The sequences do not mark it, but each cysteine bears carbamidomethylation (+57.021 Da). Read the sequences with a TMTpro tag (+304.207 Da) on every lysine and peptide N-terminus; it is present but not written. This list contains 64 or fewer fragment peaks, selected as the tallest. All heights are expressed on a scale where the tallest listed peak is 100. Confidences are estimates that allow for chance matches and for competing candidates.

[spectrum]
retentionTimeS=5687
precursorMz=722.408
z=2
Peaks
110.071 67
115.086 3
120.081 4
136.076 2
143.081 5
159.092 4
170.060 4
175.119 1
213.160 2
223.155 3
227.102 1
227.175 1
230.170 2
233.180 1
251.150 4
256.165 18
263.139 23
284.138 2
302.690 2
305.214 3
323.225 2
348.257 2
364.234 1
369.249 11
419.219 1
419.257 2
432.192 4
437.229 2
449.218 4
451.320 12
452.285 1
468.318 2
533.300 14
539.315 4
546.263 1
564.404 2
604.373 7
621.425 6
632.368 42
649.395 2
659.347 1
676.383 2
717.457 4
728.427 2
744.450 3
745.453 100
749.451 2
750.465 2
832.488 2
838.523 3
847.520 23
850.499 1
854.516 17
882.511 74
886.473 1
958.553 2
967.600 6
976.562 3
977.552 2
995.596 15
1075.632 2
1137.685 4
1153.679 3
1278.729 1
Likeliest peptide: NNVLHLWPF
Reliability: secure
Could also be: none
PTMs: only the fixed ones
Formula: C64[13C]7H103N15[15N]2O15
Share of listed intensity explained: 73%
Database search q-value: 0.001
Precursor neutral mass: 1442.801 Da
Cleavage: one end was not made by the enzyme
Annotated peaks: b4 at 745.453, b5 at 882.511, immonium H at 110.071, b3 at 632.368, y2 at 263.139, a5 at 854.516, b6 at 995.596, b2 at 533.300, a3 at 604.373, a6 at 967.600, internal-LH at 251.150, a4 at 717.457, y3 at 449.218, immonium W at 159.092, immonium F at 120.081, internal-LH-CO at 223.155, cleaved tag at 305.214, b1 at 419.257, b4-NH3 at 728.427, internal-VL at 213.160, internal-HLW at 437.229, internal-WP at 284.138, internal-LHL at 364.234, b8 at 1278.729

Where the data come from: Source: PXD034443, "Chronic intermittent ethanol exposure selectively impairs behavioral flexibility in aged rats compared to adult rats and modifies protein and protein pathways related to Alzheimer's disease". Organism(s): Rattus norvegicus. Conditions of this sample: material: hippocampus; time: aged (70 weeks old at start); tmt mix: ethanol gavage and water gavage rats; fraction: 19. Proteolysis was carried out with trypsin. Tandem mass spectra were obtained on Q Exactive HF.